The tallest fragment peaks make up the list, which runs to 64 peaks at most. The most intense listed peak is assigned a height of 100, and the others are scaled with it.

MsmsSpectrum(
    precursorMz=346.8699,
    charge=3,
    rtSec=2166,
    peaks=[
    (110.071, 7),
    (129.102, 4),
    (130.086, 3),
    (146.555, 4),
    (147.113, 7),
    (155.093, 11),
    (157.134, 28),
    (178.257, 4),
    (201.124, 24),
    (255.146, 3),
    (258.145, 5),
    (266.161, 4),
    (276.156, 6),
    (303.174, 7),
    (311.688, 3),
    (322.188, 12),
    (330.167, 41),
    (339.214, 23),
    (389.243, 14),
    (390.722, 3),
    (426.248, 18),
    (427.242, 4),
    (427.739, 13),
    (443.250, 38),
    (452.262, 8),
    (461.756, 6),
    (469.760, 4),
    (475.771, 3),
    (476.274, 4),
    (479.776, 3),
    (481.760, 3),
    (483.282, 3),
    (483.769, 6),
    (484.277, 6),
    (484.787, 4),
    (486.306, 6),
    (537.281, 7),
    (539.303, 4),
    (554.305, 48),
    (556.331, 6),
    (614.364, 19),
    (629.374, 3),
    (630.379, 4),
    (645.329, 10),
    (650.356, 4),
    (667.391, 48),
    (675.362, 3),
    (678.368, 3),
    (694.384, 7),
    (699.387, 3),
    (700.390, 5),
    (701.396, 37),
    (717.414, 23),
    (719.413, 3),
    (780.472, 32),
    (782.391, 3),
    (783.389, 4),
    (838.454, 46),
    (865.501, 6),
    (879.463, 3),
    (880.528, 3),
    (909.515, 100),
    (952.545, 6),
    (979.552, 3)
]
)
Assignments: {"Imm-H": 110.07, "y1-H2O": 129.10, "y1-NH3": 130.09, "y1": 147.11, "a2": 157.13, "y2-H2O": 258.15, "y2": 276.16, "b3": 322.19, "c3": 339.21, "y3": 389.24, "c4": 426.25, "y7++": 427.74, "y8-NH3++": 475.77, "z8++": 476.27, "y8++": 484.28, "z4": 486.31, "b5": 537.28, "c5": 554.31, "z5": 614.36, "y5": 630.38, "b6": 650.36, "c6": 667.39, "y6-NH3": 700.39, "z6": 701.40, "y6": 717.41, "c7": 780.47, "z7": 838.45, "c8": 909.52, "z8+H": 952.55}
Candidate: AIHSQLLEK
Confidence in the match: 0.99
Mods: none; Mass error: +0.9 ppm; Share of listed intensity explained: 69%; Backbone bonds with an ion: 8 of 8; Protein: Prefoldin subunit 1 (PFDN1, O60925); Species: Homo sapiens

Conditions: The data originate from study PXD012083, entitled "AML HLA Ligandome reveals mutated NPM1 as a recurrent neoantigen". Organism(s): Homo sapiens. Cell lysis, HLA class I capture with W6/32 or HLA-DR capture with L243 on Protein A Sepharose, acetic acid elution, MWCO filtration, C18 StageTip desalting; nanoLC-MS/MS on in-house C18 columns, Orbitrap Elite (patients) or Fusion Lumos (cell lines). Conditions of this sample: clinical group: acute myeloid leukemia; extract: HLA-bound peptides (immunoprecipitation). The peptides were measured without protease digestion. The data were collected using EThcD fragmentation.